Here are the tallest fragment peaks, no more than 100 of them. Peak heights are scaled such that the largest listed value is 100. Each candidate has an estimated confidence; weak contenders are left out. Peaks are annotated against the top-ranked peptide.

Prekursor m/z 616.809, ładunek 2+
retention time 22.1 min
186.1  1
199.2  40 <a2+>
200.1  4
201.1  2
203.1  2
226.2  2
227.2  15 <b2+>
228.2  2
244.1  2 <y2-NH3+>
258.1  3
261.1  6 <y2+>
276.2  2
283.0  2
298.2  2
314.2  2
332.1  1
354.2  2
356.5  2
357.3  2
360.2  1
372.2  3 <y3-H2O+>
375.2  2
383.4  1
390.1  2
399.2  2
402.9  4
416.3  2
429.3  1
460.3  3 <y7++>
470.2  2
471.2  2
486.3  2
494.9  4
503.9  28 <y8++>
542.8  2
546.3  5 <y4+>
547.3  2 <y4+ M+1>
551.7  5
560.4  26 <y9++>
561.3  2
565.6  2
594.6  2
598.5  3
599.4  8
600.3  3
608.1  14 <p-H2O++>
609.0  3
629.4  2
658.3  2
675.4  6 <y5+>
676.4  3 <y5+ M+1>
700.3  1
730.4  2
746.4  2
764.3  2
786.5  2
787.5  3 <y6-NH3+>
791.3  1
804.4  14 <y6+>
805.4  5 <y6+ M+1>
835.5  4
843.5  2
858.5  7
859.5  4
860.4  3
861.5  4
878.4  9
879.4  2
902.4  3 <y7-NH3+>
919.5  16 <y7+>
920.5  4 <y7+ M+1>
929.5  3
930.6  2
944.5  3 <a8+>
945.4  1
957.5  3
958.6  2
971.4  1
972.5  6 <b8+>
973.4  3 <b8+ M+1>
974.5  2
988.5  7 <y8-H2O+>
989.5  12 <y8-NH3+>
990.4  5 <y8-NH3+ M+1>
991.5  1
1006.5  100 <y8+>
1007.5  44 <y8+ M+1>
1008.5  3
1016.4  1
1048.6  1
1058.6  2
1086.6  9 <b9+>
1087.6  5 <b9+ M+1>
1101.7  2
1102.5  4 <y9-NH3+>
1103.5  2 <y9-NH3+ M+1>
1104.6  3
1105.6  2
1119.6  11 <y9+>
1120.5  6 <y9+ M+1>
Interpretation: LLSDEERENK
ID confidence: 99%
Formula: C50H85N15O21
Explained intensity: 72%
Cleavages seen: 8 of 9
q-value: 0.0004
Neutral mass: 1231.603 Da
Order taken from the database: R7-E8

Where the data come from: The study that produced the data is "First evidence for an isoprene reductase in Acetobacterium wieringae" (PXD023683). Sample conditions: organism: enrichment culture (Acetobacterium wieringae and Comamonas sp.); material: cells; medium: H2/bicarbonate minimal medium; treatment: no isoprene; time: 10 days. Proteolysis was carried out with trypsin. Acquisition: HCD on Orbitrap Fusion Lumos. Fragment masses are of low resolution, good to about 0.5 m/z.